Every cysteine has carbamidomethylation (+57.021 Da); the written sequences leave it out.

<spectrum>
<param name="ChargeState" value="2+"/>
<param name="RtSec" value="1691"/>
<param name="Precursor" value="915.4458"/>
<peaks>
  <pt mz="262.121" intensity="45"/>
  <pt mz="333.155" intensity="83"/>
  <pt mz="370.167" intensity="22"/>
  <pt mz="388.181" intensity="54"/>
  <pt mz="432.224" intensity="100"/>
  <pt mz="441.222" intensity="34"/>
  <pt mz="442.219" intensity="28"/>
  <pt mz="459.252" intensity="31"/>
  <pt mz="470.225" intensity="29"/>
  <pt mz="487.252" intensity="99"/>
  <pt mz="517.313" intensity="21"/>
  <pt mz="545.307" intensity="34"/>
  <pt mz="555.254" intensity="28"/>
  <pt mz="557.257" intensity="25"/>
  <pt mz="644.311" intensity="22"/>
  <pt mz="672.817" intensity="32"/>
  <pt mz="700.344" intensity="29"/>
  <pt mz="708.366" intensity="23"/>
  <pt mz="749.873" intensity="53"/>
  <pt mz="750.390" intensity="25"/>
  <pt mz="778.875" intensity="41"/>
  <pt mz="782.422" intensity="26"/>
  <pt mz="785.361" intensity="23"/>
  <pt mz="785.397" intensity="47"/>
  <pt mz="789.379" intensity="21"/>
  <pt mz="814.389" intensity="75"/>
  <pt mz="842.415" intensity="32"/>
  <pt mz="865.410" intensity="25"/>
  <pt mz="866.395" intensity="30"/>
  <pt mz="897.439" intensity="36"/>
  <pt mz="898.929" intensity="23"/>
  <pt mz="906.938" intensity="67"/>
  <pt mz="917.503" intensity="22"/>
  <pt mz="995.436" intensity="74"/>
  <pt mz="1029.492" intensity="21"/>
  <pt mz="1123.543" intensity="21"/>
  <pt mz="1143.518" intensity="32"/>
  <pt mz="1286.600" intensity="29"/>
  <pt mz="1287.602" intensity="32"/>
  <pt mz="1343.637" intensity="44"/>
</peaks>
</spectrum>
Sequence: TTANVSLDMDKVNYMK - 0.90
Mods: none; Monoisotopic mass: 1828.8699 Da; Precursor mass error: +3.9 ppm; Share of listed intensity explained: 43%; Backbone bonds with an ion: 9 of 15; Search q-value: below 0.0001; Measured neutral mass: 1828.877 Da; Residues whose order the peaks leave open: S6-L7, D8-M9, K11-V12, Y14-K16
Peak labels:
b4-H2O 370.167
b4 388.181
y3 441.222
a5 459.252
b5-NH3 470.225
b5 487.252
y4 555.254
b6-NH3 557.257
y13^2+ 778.875
y6 782.422
b8-NH3 785.361
y14^2+ 814.389
y7 897.439
precursor-NH3^2+ 906.938
y9 1143.518
y11 1343.637
Likely co-fragmented peptide: FNAVIYKEENLYGDR (2+, m/z 915.95): b3 333.155, b4 432.224, b5 545.307, b6 708.366, y7 866.395, y8 995.436, y9 1123.543, y10 1286.600

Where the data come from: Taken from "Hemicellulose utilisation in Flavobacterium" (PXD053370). Sample: Flavobacterium sp. F52. Sample details: strain: DSM2064 (UW101); material: whole cells; medium: minimal A medium with xyloglucan. The peptides come from proteins digested with trypsin. Mass spectrometer used: Orbitrap Fusion.